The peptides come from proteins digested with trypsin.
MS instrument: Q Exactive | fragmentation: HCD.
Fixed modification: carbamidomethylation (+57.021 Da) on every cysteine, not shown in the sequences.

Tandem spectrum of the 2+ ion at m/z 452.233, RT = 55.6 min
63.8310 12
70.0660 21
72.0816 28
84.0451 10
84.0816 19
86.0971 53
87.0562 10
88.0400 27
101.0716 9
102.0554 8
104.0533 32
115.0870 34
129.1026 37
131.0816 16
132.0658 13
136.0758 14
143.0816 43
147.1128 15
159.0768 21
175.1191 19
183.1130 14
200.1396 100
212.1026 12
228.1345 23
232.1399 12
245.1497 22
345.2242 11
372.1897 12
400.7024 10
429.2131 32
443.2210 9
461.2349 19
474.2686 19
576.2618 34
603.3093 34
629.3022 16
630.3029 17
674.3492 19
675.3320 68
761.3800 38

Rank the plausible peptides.
#1 AASAEELGR	0.99

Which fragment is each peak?
84.0451 immonium E-H2O; 86.0971 immonium L/I; 102.0554 immonium E; 115.0870 a2; 143.0816 b2; 175.1191 y1; 212.1026 b3-H2O; 232.1399 y2; 345.2242 y3; 372.1897 y7-H2O(2+); 443.2210 precursor-H2O(2+); 474.2686 y4; 603.3093 y5; 674.3492 y6; 761.3800 y7

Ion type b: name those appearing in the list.
b2.